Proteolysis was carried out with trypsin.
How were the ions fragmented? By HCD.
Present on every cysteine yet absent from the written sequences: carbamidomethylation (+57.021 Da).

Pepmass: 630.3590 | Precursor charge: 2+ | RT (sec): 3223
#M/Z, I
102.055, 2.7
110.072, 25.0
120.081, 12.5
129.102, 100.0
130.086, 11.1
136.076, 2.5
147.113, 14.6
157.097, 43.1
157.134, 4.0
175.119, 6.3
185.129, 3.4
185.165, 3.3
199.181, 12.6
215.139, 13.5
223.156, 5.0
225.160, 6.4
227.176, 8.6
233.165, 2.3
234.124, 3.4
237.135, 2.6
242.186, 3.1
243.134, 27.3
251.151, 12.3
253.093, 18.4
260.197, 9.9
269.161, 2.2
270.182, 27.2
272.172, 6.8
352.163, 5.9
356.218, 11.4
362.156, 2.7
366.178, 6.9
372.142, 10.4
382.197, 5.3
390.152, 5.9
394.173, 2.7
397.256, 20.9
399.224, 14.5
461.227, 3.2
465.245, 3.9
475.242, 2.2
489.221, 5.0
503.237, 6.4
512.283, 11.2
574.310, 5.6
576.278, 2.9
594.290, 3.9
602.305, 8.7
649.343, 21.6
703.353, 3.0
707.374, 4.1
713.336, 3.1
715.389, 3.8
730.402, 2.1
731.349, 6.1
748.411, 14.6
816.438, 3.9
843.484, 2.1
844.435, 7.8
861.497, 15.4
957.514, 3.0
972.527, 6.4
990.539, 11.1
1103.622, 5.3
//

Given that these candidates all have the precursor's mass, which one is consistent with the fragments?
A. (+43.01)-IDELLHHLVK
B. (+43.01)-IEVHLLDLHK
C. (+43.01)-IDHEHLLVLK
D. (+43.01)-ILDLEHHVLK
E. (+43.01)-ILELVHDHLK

E

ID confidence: 99%
Interpreted peaks: 102.055 (imm E); 110.072 (imm H); 129.102 (a1); 130.086 (y1-NH3); 147.113 (y1); 157.097 (b1); 215.139 (int LE-CO); 223.156 (int HL-CO); 237.135 (int VH); 242.186 (a2); 243.134 (int LE); 251.151 (int HL); 253.093 (int HD); 260.197 (y2); 270.182 (b2); 352.163 (int VHD); 356.218 (int LEL); 366.178 (int DHL); 390.152 (int HDH); 397.256 (y3); 399.224 (b3); 465.245 (int LVHD); 489.221 (int VHDH); 503.237 (int HDHL); 512.283 (y4); 649.343 (y5); 730.402 (y6-H2O); 748.411 (y6); 843.484 (y7-H2O); 861.497 (y7); 972.527 (y8-H2O); 990.539 (y8); 1103.622 (y9)